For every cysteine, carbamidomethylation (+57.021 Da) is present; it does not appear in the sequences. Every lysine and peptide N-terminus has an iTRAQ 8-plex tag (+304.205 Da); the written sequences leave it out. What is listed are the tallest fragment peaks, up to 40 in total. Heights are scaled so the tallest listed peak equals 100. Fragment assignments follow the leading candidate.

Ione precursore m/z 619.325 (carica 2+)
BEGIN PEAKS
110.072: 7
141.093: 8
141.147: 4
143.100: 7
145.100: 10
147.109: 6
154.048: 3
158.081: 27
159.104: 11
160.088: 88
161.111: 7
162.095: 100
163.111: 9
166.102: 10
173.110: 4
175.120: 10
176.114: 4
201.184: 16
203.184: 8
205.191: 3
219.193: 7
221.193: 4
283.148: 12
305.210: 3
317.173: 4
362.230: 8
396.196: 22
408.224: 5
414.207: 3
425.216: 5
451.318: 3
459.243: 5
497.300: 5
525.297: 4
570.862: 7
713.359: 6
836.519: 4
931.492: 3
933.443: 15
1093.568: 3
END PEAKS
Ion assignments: 175.12 [y1], 713.36 [y7], 362.23 [b1], 525.30 [b2], 425.22 [y4-NH3], 497.30 [a2], 305.21 [tag ion]
Best match: GYP[Oxidation]GTP[Oxidation]GPR [0.35]
Measured neutral mass: 1236.635 Da

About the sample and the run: Biological source: Homo sapiens. The sample: material: uterosacral ligament connective tissue. Proteins were subjected to digestion with trypsin. The mass spectrometer used for acquisition was Q Exactive.